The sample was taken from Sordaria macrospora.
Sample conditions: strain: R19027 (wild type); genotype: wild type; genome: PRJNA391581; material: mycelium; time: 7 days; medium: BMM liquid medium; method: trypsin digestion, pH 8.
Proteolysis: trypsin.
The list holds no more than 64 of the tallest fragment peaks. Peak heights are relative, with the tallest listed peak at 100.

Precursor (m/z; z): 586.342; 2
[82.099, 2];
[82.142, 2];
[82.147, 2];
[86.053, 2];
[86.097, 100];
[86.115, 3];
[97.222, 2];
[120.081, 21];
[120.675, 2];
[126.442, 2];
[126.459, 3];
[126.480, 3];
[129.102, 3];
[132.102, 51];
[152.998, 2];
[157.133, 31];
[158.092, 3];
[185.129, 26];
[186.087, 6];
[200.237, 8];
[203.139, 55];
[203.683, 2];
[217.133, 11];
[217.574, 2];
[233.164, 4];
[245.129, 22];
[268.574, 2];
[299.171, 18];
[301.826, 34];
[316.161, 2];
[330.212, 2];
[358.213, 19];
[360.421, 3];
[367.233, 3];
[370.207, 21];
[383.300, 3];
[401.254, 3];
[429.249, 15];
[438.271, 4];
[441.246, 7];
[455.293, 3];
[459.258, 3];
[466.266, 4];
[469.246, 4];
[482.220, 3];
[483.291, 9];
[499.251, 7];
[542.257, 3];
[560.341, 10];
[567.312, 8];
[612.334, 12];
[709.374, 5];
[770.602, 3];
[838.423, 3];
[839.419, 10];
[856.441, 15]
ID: ALNALEPFIAL (99%)
PTMs: none
Theoretical neutral mass: 1170.6649 Da
Share of listed intensity explained: 73%
Cleavages seen: 7 of 10
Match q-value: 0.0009
Source protein: PCI domain-containing protein (SMACR_01611, A0A8S8ZZ57)
Location: 6-16
Neutral mass: 1170.669 Da
Order taken from the database: A1-L2, P7-I9
Peaks accounted for: imm(L/I) (86.10), imm(F) (120.08), y1 (132.10), a2 (157.13), internal-NA-CO (158.09), b2 (185.13), internal-NA (186.09), y2 (203.14), internal-PF-CO (217.13), internal-PF (245.13), b3 (299.17), internal-PFI (358.21), b4 (370.21), internal-PFIA (429.25), b5-NH3 (466.27), b5 (483.29), y5 (560.34), b6 (612.33), b8-NH3 (839.42)